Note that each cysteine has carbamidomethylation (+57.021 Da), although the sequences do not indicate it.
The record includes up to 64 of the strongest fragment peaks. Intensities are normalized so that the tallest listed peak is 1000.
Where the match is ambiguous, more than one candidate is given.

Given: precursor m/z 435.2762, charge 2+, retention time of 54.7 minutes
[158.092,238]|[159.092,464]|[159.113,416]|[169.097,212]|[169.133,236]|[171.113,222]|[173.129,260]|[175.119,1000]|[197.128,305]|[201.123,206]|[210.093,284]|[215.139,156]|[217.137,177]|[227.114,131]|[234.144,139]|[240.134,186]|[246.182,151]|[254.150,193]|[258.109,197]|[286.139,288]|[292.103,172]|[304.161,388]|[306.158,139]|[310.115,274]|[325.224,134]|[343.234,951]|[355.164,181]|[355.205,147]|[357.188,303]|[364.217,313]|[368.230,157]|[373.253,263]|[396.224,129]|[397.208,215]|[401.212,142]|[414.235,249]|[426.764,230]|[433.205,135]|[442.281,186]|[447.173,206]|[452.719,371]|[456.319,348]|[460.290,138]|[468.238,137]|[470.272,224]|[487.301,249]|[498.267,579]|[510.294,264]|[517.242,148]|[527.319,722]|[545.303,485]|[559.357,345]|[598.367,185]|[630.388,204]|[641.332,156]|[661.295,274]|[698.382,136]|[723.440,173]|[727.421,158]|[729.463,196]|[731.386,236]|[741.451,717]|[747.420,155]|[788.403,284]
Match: KGLDLPVK, probability 99%
Mods: none
Chemical formula: C40H72N10O11
Mass error: -0.4 ppm
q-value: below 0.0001
Protein match: Na(+)-translocating NADH-quinone reductase subunit A (nqrA, Q5LLJ1)
Residues: 8-15
Measured neutral mass: 868.538 Da
Peaks accounted for: b2-NH3 = 169.10; y2 = 246.18; internal GLD = 286.14; y3-H2O = 325.22; y3 = 343.23; b4-H2O = 396.22; b4-NH3 = 397.21; b4 = 414.24; precursor-NH3 2+ = 426.76; y4 = 456.32; b5-NH3 = 510.29; b5 = 527.32; b7 = 723.44; y7 = 741.45
Likely co-fragmented peptide: HGDHEWGDVVR (3+, m/z 436.20): y1 = 175.12; b3 = 310.12; y3 = 373.25; b4 = 447.17; y5 = 545.30; y6 = 731.39

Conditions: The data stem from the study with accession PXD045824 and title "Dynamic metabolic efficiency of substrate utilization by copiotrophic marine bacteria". The study's record names Alteromonas macleodii and Ruegeria pomeroyi DSS-3. Recorded for this sample: strain: DSS-3; material: cells; medium: glucose + acetate. enzyme=trypsin. Acquisition instrument: Orbitrap Fusion.